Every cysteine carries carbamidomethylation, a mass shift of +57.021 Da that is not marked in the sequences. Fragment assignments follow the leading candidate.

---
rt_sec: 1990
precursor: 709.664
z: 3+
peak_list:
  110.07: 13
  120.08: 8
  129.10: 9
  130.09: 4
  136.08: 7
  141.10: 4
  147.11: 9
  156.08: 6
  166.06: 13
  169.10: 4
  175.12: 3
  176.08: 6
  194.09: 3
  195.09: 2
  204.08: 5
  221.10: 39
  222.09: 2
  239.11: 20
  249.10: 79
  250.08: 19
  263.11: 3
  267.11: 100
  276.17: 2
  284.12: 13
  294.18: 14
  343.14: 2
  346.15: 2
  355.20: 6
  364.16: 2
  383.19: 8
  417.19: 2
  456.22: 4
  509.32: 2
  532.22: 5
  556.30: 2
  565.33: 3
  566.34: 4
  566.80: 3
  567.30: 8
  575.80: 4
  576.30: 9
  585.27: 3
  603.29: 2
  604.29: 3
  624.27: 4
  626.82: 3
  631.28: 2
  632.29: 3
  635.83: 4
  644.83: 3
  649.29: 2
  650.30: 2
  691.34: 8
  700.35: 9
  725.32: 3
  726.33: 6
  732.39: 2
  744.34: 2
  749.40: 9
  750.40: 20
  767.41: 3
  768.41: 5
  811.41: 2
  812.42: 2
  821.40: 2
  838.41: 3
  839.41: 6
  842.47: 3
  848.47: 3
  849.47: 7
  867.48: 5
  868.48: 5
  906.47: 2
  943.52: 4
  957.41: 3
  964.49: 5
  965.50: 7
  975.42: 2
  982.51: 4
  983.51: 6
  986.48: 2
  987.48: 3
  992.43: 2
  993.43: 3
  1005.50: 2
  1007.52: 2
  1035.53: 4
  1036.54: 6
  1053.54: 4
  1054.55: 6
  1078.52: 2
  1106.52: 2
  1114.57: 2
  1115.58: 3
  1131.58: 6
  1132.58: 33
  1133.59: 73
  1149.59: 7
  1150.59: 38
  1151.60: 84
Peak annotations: 221.10 b2-H2O, 239.11 b2, 110.07 immonium H, 120.08 immonium F, 136.08 immonium Y, 624.27 b6, 943.52 y8-CH4SO, 842.47 y7-CH4SO, 175.12 y1, 957.41 b9, 1007.52 y8, 906.47 y7, 821.40 y14-H2O 2+
Top candidate: THNDGVFDAYTDEM(ox)KIVR
Estimated confidence: 90%
Modifications: oxidation on M14
Chemical formula: C91H139N25O32S
Theoretical neutral mass: 2125.9739 Da
Bond coverage: 6 of 17
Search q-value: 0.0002

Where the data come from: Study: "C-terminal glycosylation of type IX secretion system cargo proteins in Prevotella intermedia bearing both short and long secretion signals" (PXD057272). Sampled organism(s): Prevotella intermedia ATCC 25611 = DSM 20706. The sample: strain: ATCC 25611; medium: brain-heart infusion and tryptic soy broth with hemin, vitamin K and cysteine; time: 24 h growth. The peptides come from proteins digested with trypsin. MS/MS acquired on Orbitrap Fusion Lumos.